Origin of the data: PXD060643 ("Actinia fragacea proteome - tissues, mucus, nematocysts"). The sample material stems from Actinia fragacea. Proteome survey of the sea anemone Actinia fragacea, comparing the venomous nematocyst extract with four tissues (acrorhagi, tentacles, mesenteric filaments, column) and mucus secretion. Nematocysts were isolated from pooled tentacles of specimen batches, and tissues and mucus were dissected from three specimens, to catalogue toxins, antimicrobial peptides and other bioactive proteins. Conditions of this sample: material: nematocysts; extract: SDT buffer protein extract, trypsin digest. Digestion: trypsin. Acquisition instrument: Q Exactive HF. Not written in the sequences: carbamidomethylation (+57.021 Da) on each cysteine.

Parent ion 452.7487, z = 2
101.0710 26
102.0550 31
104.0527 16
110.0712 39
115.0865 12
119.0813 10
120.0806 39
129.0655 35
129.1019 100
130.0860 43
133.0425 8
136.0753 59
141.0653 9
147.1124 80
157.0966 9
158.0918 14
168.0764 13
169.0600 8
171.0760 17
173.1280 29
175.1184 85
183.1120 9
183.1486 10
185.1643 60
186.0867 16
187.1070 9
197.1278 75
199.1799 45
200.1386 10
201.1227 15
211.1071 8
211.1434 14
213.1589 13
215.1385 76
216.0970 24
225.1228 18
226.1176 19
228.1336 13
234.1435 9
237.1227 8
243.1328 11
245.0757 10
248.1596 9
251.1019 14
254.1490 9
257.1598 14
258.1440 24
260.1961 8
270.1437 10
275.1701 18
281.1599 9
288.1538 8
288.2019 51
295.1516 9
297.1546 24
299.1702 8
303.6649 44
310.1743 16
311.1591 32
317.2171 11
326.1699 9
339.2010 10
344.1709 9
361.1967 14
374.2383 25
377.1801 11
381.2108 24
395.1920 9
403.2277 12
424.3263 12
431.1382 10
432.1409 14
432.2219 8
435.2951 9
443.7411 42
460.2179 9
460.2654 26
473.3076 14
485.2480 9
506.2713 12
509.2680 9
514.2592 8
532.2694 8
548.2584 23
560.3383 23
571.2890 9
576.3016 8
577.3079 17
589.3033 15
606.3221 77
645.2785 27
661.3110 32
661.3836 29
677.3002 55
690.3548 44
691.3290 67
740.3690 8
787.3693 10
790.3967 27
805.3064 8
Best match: QGLPQAYK [0.99]
Modifications: none
Chemical formula: C41H65N11O12
Theoretical neutral mass: 903.4814 Da
Bond coverage: 6 of 7
Neutral mass: 903.483 Da
Order not shown by the fragments: Q1-G2
Fragment assignments: 101.0710 = a1; 129.1019 = y1-H2O; 130.0860 = y1-NH3; 136.0753 = imm(Y); 147.1124 = y1; 158.0918 = a2; 168.0764 = b2-H2O; 169.0600 = b2-NH3; 186.0867 = b2; 281.1599 = b3-H2O; 295.1516 = y5-NH3++; 297.1546 = int(PQA); 299.1702 = b3; 303.6649 = y5++; 310.1743 = y2; 339.2010 = int(LPQ); 381.2108 = y3; 443.7411 = parent-H2O++; 460.2179 = int(PQAY); 506.2713 = b5-H2O; 509.2680 = y4; 577.3079 = b6-H2O; 606.3221 = y5; 740.3690 = b7-H2O